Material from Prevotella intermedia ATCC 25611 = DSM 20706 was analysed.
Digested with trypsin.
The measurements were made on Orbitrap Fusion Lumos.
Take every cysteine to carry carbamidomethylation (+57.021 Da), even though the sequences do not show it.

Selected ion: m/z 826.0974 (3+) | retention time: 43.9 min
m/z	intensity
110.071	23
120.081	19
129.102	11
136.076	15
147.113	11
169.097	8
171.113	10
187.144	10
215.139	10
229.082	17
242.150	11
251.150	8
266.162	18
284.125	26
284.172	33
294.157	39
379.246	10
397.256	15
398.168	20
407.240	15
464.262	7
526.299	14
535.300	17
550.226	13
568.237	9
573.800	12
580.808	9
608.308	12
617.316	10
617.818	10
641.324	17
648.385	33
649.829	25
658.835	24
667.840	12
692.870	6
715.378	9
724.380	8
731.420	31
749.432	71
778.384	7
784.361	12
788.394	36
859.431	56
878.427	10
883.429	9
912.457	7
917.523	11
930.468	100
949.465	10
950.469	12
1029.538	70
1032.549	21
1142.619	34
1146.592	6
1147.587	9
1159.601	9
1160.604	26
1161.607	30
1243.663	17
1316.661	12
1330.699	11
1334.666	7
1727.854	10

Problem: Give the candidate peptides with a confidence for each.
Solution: VGHIGALTPADNSTLVAAFDELHK
Estimated confidence: high, 99%
Could also be: none close

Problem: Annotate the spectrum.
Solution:
m/z 110.071: Imm-H
m/z 120.081: Imm-F
m/z 129.102: a2
m/z 147.113: y1
m/z 169.097: int(PA)
m/z 171.113: int(IG)
m/z 187.144: int(LT-CO)
m/z 215.139: int(LT)
m/z 242.150: int(IGA)
m/z 251.150: int(HI)
m/z 266.162: a3
m/z 284.125: int(PAD)
m/z 284.172: y2
m/z 294.157: b3
m/z 379.246: y3-H2O
m/z 397.256: y3
m/z 398.168: int(PADN)
m/z 407.240: b4
m/z 464.262: b5
m/z 526.299: y4
m/z 535.300: b6
m/z 573.800: b12 2+
m/z 608.308: b13-H2O 2+
m/z 617.316: b13 2+
m/z 617.818: b13 2+ iso1
m/z 641.324: y5
m/z 648.385: b7
m/z 658.835: b14-H2O 2+
m/z 667.840: b14 2+
m/z 715.378: b15-H2O 2+
m/z 724.380: b15 2+
m/z 731.420: b8-H2O
m/z 749.432: b8
m/z 788.394: y6
m/z 859.431: y7
m/z 912.457: y8-H2O
m/z 917.523: b10
m/z 930.468: y8
m/z 1029.538: y9
m/z 1032.549: b11
m/z 1142.619: y10
m/z 1146.592: b12
m/z 1147.587: b12 iso1
m/z 1160.604: y22 2+
m/z 1243.663: y11
m/z 1316.661: b14-H2O
m/z 1330.699: y12
m/z 1334.666: b14
m/z 1727.854: y16

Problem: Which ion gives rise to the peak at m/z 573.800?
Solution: Ion b12 2+ is the peak at m/z 573.800: the first 12 residues (VGHIGALTPADN), charge 2+.

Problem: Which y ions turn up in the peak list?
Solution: y1, y2, y3, y4, y5, y6, y7, y8, y9, y10, y11, y12, y16 and y22.

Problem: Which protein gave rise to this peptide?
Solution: Aspartate aminotransferase (CTM58_07510, A0A2M8TVF4), residues 366 to 389 (not unique: other genes encoding it, 4).